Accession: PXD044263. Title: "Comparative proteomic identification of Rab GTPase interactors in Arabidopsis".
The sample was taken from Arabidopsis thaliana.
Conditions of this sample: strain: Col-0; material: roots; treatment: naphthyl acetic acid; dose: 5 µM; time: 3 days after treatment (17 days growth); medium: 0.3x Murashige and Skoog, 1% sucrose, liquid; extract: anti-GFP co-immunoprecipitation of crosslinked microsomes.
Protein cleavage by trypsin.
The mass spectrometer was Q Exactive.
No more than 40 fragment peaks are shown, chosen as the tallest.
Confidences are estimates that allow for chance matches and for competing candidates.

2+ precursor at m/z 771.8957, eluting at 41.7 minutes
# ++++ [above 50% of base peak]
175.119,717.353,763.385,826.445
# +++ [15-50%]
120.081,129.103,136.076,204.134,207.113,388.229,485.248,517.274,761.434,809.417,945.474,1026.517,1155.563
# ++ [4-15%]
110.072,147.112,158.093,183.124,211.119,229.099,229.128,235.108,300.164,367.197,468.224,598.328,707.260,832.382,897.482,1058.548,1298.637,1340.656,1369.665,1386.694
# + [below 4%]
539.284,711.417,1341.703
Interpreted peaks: 175.119 -> y1, 388.229 -> y4, 517.274 -> y5, 717.353 -> y7, 832.382 -> y8, 945.474 -> y9, 1058.548 -> y10, 1386.694 -> y13, 485.248 -> b4, 598.328 -> b5, 711.417 -> b6, 826.445 -> b7, 897.482 -> b8, 1026.517 -> b9, 1155.563 -> b10, 158.093 -> y1-NH3, 229.128 -> y2-NH3, 300.164 -> y3-NH3, 1298.637 -> y12-NH3, 1369.665 -> y13-NH3, 211.119 -> b2-NH3, 468.224 -> b4-NH3, 809.417 -> b7-NH3, 763.385 -> precursor-NH3++
Assignment: RAQEILDAEEAAAR
Match probability: 99%
PTMs: none
Chemical formula: C63H107N21O24
Calculated mass: 1541.7798 Da
Error: -1.9 ppm
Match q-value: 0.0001
Order taken from the database: A2-E4